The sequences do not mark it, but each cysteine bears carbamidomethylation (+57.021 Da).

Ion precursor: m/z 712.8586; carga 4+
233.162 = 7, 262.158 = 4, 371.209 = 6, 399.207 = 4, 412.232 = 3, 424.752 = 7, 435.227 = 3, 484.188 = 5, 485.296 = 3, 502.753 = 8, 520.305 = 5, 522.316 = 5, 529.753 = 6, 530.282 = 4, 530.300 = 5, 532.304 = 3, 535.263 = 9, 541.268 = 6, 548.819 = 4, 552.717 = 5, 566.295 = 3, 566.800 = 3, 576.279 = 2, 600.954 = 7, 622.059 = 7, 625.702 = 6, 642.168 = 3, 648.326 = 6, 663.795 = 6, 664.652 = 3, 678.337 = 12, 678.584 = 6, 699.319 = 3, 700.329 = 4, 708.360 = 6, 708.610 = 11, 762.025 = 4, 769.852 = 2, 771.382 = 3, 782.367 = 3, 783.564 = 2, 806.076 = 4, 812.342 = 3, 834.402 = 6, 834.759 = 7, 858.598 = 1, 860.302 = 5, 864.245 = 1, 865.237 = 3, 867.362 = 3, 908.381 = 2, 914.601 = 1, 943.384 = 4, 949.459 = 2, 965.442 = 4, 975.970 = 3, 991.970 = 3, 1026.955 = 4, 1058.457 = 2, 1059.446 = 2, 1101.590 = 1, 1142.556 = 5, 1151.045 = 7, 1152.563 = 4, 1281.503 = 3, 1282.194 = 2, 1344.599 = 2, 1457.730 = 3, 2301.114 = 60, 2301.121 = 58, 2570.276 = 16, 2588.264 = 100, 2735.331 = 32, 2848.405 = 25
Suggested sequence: LFSSIPKEENTEDNIKPEVHEHQK - 0.90
Mods: none | Elemental formula: C124H194N34O43 | Bonds covered: 10 of 23 | Protein: Peptidyl-tRNA hydrolase (pth, A5FKV5) | Location: 8-31 | Order not shown by the fragments: P6-I15, K16-P17, E18-V19, H22-K24
Annotated peaks: 412.232 is y3, 541.268 is y4, 678.337 is y5, 566.295 is y9++, 2301.114 is y19, 1151.045 is y19++, 834.402 is y21+++, 2588.264 is y22, 2735.331 is y23, 435.227 is b4, 648.326 is b17+++, 965.442 is y16-NH3++, 1142.556 is y19-NH3++, 2570.276 is y22-H2O, 530.300 is b5-H2O, 233.162 is a2, 708.360 is precursor-H2O++++, 708.610 is precursor-NH3++++, 2848.405 is precursor, 566.800 is y9++ isotope

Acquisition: Source organism: Flavobacterium johnsoniae. Sample details: medium: CYE medium. The digesting enzyme was trypsin. Tandem mass spectra were obtained on timsTOF Pro.